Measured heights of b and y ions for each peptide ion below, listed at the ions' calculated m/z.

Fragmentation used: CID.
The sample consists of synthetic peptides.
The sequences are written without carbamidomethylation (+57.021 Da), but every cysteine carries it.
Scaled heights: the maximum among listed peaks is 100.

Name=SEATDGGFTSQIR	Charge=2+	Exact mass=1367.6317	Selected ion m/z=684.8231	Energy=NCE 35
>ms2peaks
865.453 | 100% [y8]
604.341 | 85% [y5]
576.786 | 82% [y11²⁺]
980.480 | 69% [y9]
503.294 | 61% [y4]
866.353 | 59% [b9]
1081.443 | 52% [b11]
751.410 | 40% [y6]
808.431 | 40% [y7]
504.194 | 39% [b5]
288.119 | 36% [b3]
765.305 | 24% [b8]
1152.564 | 23% [y11]
416.262 | 21% [y3]
1194.527 | 16% [b12]
217.082 | 14% [b2]
389.167 | 13% [b4]
618.237 | 9% [b7]
953.385 | 9% [b10]
561.215 | 7% [b6]
490.743 | 3% [y9²⁺]
641.307 | 3% [y12²⁺]

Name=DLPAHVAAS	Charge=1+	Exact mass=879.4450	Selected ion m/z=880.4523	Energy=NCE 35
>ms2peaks
775.410 | 100% [b8]
633.336 | 74% [b6]
704.373 | 43% [b7]
652.341 | 42% [y7]
765.425 | 37% [y8]
534.267 | 18% [b5]
484.251 | 7% [y5]

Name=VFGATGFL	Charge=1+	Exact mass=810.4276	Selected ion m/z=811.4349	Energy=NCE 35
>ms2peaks
680.340 | 100% [b7]
565.298 | 26% [y6]
533.272 | 24% [b6]
437.239 | 19% [y4]
476.250 | 11% [b5]
508.277 | 7% [y5]
279.170 | 6% [y2]
712.366 | 6% [y7]
304.166 | 4% [b3]
375.203 | 4% [b4]

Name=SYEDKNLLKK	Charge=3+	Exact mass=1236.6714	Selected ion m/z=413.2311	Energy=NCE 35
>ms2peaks
494.295 | 100% [y8²⁺]
495.172 | 53% [b4]
251.103 | 23% [b2]
429.774 | 23% [y7²⁺]
372.261 | 20% [y6²⁺]
388.292 | 16% [y3]
575.827 | 15% [y9²⁺]
546.290 | 12% [b9²⁺]
147.113 | 8% [y1]
501.376 | 7% [y4]
275.208 | 4% [y2]
380.145 | 4% [b3]
623.267 | 4% [b5]
308.213 | 3% [y5²⁺]
425.701 | 3% [b7²⁺]
615.419 | 3% [y5]
737.310 | 3% [b6]
312.137 | 2% [b5²⁺]
369.159 | 2% [b6²⁺]
482.243 | 2% [b8²⁺]
850.394 | 1% [b7]
963.478 | 1% [b8]

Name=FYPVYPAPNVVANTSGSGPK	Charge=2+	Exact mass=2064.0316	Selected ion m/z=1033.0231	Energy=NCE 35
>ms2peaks
1395.723 | 100% [y15]
877.957 | 90% [y18²⁺]
670.324 | 20% [b5]
779.897 | 17% [y16²⁺]
1227.633 | 14% [y13]
1558.786 | 13% [y16]
698.365 | 8% [y15²⁺]
838.413 | 7% [b7]
507.260 | 6% [b4]
917.469 | 3% [y10]
1298.670 | 3% [y14]
747.363 | 2% [y8]
818.400 | 2% [y9]
1754.907 | 2% [y18]
614.320 | 1% [y13²⁺]
767.376 | 1% [b6]
959.489 | 1% [y19²⁺]
1148.578 | 1% [b10]
1247.646 | 1% [b11]
1657.854 | 1% [y17]
1677.827 | 1% [b16]

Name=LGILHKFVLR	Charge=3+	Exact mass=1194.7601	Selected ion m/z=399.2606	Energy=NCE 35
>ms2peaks
541.845 | 100% [y9²⁺]
513.335 | 35% [y8²⁺]
456.793 | 22% [y7²⁺]
534.340 | 16% [y4]
331.721 | 13% [y5²⁺]
387.271 | 6% [y3]
171.113 | 5% [b2]
288.203 | 4% [y2]
662.435 | 4% [y5]
454.789 | 3% [b8²⁺]
267.674 | 2% [y4²⁺]
284.197 | 2% [b3]
175.119 | 1% [y1]

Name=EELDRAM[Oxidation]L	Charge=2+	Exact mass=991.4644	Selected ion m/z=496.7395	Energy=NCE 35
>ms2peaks
487.203 | 100% [b4]
279.137 | 10% [y2]
367.697 | 10% [y6²⁺]
621.302 | 10% [y5]
431.192 | 8% [b7²⁺]
734.387 | 7% [y6]
350.174 | 6% [y3]
506.276 | 6% [y4]
259.092 | 3% [b2]
643.305 | 3% [b5]
432.218 | 2% [y7²⁺]
714.342 | 2% [b6]
372.177 | 1% [b3]
861.377 | 1% [b7]

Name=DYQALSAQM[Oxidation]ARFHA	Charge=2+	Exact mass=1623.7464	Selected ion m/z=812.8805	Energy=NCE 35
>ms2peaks
768.357 | 100% [b13²⁺]
1034.484 | 94% [y9]
1147.568 | 38% [y10]
947.452 | 37% [y8]
876.414 | 33% [y7]
1398.647 | 31% [b12]
530.283 | 27% [y4]
748.356 | 27% [y6]
1251.579 | 27% [b11]
601.320 | 25% [y5]
574.287 | 23% [y10²⁺]
591.277 | 21% [b5]
749.346 | 21% [b7]
877.405 | 15% [b8]
374.182 | 13% [y3]
478.193 | 13% [b4]
678.309 | 13% [b6]
626.293 | 8% [b11²⁺]
1024.440 | 8% [b9]
1095.478 | 8% [b10]
699.827 | 6% [b12²⁺]
407.156 | 4% [b3]
517.745 | 4% [y9²⁺]
609.806 | 4% [y11²⁺]
673.835 | 4% [y12²⁺]

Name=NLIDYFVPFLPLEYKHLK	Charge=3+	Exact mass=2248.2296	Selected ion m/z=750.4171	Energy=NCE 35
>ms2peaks
1011.559 | 100% [y16²⁺]
955.017 | 97% [y15²⁺]
897.503 | 18% [y14²⁺]
341.218 | 10% [b3]
815.971 | 9% [y13²⁺]
692.903 | 6% [y11²⁺]
742.437 | 5% [y12²⁺]
228.134 | 3% [b2]
619.309 | 3% [b5]
456.245 | 2% [b4]
865.445 | 1% [b7]
1027.594 | 1% [y8]
1384.799 | 1% [y11]

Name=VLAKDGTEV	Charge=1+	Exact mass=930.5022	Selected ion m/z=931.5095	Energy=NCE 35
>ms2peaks
814.430 | 100% [b8]
719.357 | 60% [y7]
648.320 | 47% [y6]
685.388 | 40% [b7]
527.319 | 37% [b5]
832.441 | 20% [y8]
584.340 | 19% [b6]
412.292 | 11% [b4]
284.197 | 3% [b3]
520.225 | 2% [y5]

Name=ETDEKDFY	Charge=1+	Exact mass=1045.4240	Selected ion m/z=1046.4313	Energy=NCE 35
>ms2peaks
865.357 | 100% [b7]
718.289 | 30% [b6]
701.314 | 29% [y5]
572.271 | 15% [y4]
603.262 | 10% [b5]
816.341 | 10% [y6]
475.167 | 7% [b4]
917.389 | 7% [y7]